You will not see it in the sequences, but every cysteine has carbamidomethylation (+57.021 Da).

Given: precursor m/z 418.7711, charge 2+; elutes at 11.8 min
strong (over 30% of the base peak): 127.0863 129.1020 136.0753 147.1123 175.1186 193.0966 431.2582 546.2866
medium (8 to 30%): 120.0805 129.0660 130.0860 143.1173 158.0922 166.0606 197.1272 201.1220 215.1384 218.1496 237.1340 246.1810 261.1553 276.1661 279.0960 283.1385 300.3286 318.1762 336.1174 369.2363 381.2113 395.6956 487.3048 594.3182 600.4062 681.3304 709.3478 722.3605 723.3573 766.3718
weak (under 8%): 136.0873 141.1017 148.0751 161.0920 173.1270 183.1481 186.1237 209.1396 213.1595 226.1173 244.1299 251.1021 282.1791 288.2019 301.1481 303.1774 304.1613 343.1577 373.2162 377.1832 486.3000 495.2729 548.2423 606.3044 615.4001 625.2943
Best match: VHVIVAAK
Confidence in the match: 90%
Modified residues: none
Elemental formula: C39H69N11O9
Error: -0.4 ppm
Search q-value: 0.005
Stretches of unproven order: V3-A6
Labelled peaks: 129.1020 -> y1-H2O, 130.0860 -> y1-NH3, 147.1123 -> y1, 201.1220 -> y2-NH3, 209.1396 -> a2, 218.1496 -> y2, 237.1340 -> b2, 369.2363 -> y7++, 600.4062 -> y6

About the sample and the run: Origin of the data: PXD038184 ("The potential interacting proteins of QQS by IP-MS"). Organism of origin: Arabidopsis thaliana. Sample conditions: material: anthers; time: flower stage 12-15; extract: immunoprecipitate. The peptides result from digestion with trypsin. Instrument used: LTQ. Fragmentation used: HCD.